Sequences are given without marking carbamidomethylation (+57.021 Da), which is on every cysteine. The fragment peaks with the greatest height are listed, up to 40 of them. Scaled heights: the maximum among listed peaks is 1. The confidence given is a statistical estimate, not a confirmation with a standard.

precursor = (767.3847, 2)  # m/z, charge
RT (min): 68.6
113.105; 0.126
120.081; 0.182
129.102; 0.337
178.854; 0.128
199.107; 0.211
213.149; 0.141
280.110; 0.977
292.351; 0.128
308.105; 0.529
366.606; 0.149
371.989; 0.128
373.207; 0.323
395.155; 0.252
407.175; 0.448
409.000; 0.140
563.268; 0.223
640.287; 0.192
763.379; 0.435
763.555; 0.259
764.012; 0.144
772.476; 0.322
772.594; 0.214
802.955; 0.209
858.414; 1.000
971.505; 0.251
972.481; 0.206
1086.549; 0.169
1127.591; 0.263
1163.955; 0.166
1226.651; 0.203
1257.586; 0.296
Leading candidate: CFVK(fo)LPEGTTPEK (40%)
Ions assigned:
113.105; 0.126 <n/a>
120.081; 0.182 <immonium F>
129.102; 0.337 <y1-H2O>
178.854; 0.128 <n/a>
199.107; 0.211 <int TP>
213.149; 0.141 <n/a>
280.110; 0.977 <a2>
292.351; 0.128 <n/a>
308.105; 0.529 <b2>
366.606; 0.149 <n/a>
371.989; 0.128 <n/a>
373.207; 0.323 <y3>
395.155; 0.252 <n/a>
407.175; 0.448 <b3>
409.000; 0.140 <n/a>
563.268; 0.223 <b4>
640.287; 0.192 <n/a>
763.379; 0.435 <n/a>
763.555; 0.259 <n/a>
764.012; 0.144 <n/a>
772.476; 0.322 <n/a>
772.594; 0.214 <n/a>
802.955; 0.209 <n/a>
858.414; 1.000 <y8>
971.505; 0.251 <y9>
972.481; 0.206 <n/a>
1086.549; 0.169 <n/a>
1127.591; 0.263 <y10>
1163.955; 0.166 <n/a>
1226.651; 0.203 <y11>
1257.586; 0.296 <n/a>

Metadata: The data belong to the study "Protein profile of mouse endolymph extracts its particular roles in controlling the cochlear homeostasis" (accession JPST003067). The biological source of the sample is Mus musculus. Experimental condition: strain: C57BL/6J. Proteolysis was carried out with trypsin. Acquisition instrument: Q Exactive.